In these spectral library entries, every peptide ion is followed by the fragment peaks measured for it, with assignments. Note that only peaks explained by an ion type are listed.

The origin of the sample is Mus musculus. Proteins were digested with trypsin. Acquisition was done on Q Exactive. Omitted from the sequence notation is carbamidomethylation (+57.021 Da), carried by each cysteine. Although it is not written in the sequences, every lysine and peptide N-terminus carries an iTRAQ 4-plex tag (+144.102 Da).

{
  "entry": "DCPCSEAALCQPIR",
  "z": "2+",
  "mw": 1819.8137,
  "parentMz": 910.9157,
  "mz": [133.04,145.11,158.09,175.12,183.15,211.14,230.10,258.09,260.14,271.18,272.12,289.10,345.12,368.23,385.26,392.17,418.12,420.17,474.17,616.24,649.25,673.34,677.25,786.43,857.47,875.32,893.32,928.50,964.36,1035.40,1057.55,1144.57,1304.60,1401.66,1561.69],
  "intensity": [113,344,132,624,221,91,142,223,999,105,82,177,112,504,422,460,79,409,185,130,94,166,143,288,245,73,223,471,230,201,209,405,310,669,257],
  "annotation": ["immonium C(cam)","tag ion","y1-17","y1","internal PI-28","internal PI","internal CP-28","internal CP","b1","y2-17","internal EAA","internal CQ","internal PCS","y3-17","y3","a2","internal CPC","b2","internal PCSE","internal PCSEAA","a4","y5","b4","y6","y7","b6-18","b6","y8","b7","b8","y9","y10","y11","y12","y13"]
}
Posterior probability: 99%